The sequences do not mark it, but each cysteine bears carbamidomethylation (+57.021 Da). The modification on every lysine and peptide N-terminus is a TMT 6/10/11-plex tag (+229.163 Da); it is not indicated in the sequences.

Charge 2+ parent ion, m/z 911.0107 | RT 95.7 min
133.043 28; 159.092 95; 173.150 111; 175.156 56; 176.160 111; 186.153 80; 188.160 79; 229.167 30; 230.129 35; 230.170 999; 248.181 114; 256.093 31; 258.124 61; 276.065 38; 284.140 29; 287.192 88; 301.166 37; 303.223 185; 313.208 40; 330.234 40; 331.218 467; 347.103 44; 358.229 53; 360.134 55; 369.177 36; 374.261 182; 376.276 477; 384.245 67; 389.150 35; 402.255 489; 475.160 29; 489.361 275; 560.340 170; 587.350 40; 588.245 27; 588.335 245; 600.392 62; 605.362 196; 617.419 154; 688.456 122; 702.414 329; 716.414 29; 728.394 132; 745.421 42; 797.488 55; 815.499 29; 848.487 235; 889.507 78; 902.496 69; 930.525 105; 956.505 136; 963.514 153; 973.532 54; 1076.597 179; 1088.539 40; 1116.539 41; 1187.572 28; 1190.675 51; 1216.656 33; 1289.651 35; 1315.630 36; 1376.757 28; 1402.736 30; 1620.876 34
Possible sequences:
- TAWR[+0.9840]LDCAQLK, 90%
Elemental formula: C75[13C]8H135N19[15N]2O22S
Calculated monoisotopic mass: 1820.0020 Da
Share of listed intensity explained: 73%
Cleavages seen: 10 of 10
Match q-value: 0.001
Organism: Mus musculus
Observed mass: 1820.007 Da
Peak identities: immonium C(cam) = 133.043 | immonium W = 159.092 | int. AW-CO = 230.129 | tag ion = 230.170 | int. AW = 258.124 | int. DC = 276.065 | a1 = 303.223 | b1 = 331.218 | int. DCA = 347.103 | int. CAQ = 360.134 | a2 = 374.261 | y1 = 376.276 | b2-H2O = 384.245 | int. LDC = 389.150 | b2 = 402.255 | int. DCAQ = 475.160 | y2 = 489.361 | a3 = 560.340 | b3 = 588.335 | y3-NH3 = 600.392 | y3 = 617.419 | y4 = 688.456 | b4-NH3 = 728.394 | b4 = 745.421 | y5 = 848.487 | parent-NH3(2+) = 902.496 | b6-NH3 = 956.505 | y6 = 963.514 | b6 = 973.532 | y7 = 1076.597 | b7-NH3 = 1116.539 | b8-NH3 = 1187.572 | y8-NH3 = 1216.656 | b9-NH3 = 1315.630 | y9-NH3 = 1402.736

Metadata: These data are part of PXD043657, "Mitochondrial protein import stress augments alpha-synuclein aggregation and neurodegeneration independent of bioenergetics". Organism(s): Mus musculus. Recorded for this sample: material: spinal cord, Triton X-100 insoluble fraction; extract: 0.5% Triton X-100 insoluble fraction. Digestion enzyme: trypsin. Instrument for these spectra: Orbitrap Fusion Lumos.